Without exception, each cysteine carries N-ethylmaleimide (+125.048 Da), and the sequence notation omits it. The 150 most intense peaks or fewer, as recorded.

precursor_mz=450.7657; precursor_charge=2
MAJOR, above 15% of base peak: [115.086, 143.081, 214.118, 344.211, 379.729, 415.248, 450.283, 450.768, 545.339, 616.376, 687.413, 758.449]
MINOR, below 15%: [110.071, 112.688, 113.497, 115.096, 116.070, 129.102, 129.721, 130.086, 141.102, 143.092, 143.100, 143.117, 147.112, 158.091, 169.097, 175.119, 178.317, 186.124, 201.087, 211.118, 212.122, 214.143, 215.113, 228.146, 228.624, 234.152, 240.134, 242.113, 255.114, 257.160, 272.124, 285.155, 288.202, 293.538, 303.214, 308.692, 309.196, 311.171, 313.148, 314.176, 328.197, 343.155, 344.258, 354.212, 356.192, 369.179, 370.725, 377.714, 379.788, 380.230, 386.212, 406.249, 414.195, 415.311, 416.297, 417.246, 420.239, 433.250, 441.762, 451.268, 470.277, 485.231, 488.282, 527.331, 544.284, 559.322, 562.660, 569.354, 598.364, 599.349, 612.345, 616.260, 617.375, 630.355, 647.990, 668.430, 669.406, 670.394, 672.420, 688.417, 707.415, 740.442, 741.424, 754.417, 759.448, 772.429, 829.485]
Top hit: AAAAAELRK (confident, 99%)
Mods: none; Precursor error: -2.2 ppm; Explained intensity: 78%; Bonds covered: 8 of 8; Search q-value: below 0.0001; Precursor neutral mass: 899.517 Da; Order not fixed by the main ion series: none
Peak assignments:
115.086: a2
129.102: y1-H2O
130.086: y1-NH3
143.081: b2
147.112: y1
186.124: a3
201.087: internal-AE
214.118: b3
257.160: a4
272.124: internal-AAE
285.155: b4
303.214: y2
308.692: y5^2
309.196: y5^2 13C
328.197: a5
344.211: y6^2
356.192: b5
370.725: y7-H2O^2
377.714: b8^2
379.729: y7^2
380.230: y7^2 13C
415.248: y8^2
416.297: y3
441.762: precursor-H2O^2
450.768: precursor^2
451.268: precursor^2 13C
485.231: b6
527.331: y4-H2O
545.339: y4
598.364: y5-H2O
599.349: y5-NH3
616.376: y5
617.375: y5 13C
669.406: y6-H2O
687.413: y6
688.417: y6 13C
740.442: y7-H2O
741.424: y7-NH3
754.417: b8
758.449: y7
759.448: y7 13C
829.485: y8

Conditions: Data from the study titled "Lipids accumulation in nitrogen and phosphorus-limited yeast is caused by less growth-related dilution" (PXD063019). The study's record names Yarrowia lipolytica and Rhodotorula toruloides. Conditions of this sample: strain: IFO0880; material: cells; method: label-free data-dependent acquisition, Orbitrap Fusion Lumos. Proteolysis: trypsin. Precursor fragmentation: HCD.